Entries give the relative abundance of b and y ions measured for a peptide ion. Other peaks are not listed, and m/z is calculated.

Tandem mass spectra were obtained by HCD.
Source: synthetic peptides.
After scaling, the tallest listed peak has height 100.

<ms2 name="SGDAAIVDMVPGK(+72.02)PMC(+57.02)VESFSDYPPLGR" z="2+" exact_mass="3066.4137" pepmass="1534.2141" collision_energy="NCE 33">
<mz_values>702.393 539.330 175.119 1138.553 232.140 442.277 1267.595 904.452</mz_values>
<intensity_values>100 66 21 14 13 12 11 9</intensity_values>
<label>"y6" "y5" "y1" "y10" "y2" "y4" "y11" "y8"</label>
</ms2>

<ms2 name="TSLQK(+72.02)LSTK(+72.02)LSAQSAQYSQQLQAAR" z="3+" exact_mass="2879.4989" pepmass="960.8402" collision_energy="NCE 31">
<mz_values>743.430 175.119 901.485 1064.548 246.156 1192.607 1263.644 814.453 630.346 558.336 317.193 686.394 445.252 189.087 1350.676 430.230 830.462 809.438 596.807 931.509 844.957 302.171 1126.088 1131.626 1244.710 1282.664 1549.772 1636.804 701.893</mz_values>
<intensity_values>100 52 43 42 35 29 26 22 19 17 17 15 14 14 13 10 7 6 5 5 4 4 4 3 2 2 1 1 1</intensity_values>
<label>"b6" "y1" "y8" "y9" "y2" "y10" "y11" "y7" "b5" "y5" "y3" "y6" "y4" "b2" "y12" "b4" "b7" "b14(2+)" "y10(2+)" "b8" "b15(2+)" "b3" "y20(2+)" "b9" "b10" "b22(2+)" "y14" "y15" "b12(2+)"</label>
</ms2>

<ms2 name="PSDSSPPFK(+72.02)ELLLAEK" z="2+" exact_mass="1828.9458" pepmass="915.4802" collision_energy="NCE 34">
<mz_values>147.113 300.119 185.092 1356.777 678.892 347.193 387.151 276.155 474.183 1144.516 460.277 573.361</mz_values>
<intensity_values>100 61 57 28 28 26 24 23 22 17 16 16</intensity_values>
<label>"y1" "b3" "b2" "y11" "y11(2+)" "y3" "b4" "y2" "b5" "b10" "y4" "y5"</label>
</ms2>

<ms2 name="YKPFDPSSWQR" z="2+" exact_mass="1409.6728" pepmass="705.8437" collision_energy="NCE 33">
<mz_values>760.374 1119.522 875.401 560.265 175.119 292.166 1022.469 624.312 380.690 663.321 303.178 576.289 489.257 651.314</mz_values>
<intensity_values>100 68 23 18 13 11 11 5 3 2 2 1 1 1</intensity_values>
<label>"y6" "y9" "y7" "y9(2+)" "y1" "b2" "y8" "y10(2+)" "y6(2+)" "y5" "y2" "y4" "y3" "b5"</label>
</ms2>